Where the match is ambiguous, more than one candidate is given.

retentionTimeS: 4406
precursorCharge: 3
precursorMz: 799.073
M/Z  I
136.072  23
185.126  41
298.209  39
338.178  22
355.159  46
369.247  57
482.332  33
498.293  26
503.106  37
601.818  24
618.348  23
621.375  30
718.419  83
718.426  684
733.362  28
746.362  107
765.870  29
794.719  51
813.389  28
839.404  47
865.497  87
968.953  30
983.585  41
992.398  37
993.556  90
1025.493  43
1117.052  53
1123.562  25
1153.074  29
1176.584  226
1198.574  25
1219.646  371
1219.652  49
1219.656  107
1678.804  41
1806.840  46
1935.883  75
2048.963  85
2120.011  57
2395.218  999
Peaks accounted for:
338.18: y2
621.38: y5
718.43: y6
865.50: y7
993.56: y8
1219.65: y10
185.13: b2
298.21: b3
369.25: b4
482.33: b5
1176.58: b11
601.82: y10-NH3++
2395.22: p
355.16: PEQ internal
Likeliest peptide: IALALEGSEYEPEQFPGLIYR
Est. probability: 0.99
Elemental formula: C111H167N25O34; Theoretical neutral mass: 2394.2107 Da; Intensity explained: 69%; Bond coverage: 10 of 20; Protein: TATA-box-binding protein (tbp, A0A1N5TCU6); Precursor neutral mass: 2394.197 Da; Order not shown by the fragments: I1-A2, E6-E11, P12-E13, G17-I19, Y20-R21

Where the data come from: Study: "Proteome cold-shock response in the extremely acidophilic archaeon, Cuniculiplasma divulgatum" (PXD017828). The sample originates from Cuniculiplasma divulgatum. Cells bead-beaten in ammonium bicarbonate with protease inhibitors; RapiGest denaturation, DTT/iodoacetamide, overnight trypsin digestion; glycophosphorylase B standard spiked; nanoACQUITY UPLC with SYNAPT G2-Si label-free quantification. The sample: strain: S5 (JCM 30642T); material: cells; medium: modified DSMZ medium 88. Digestion was done with trypsin.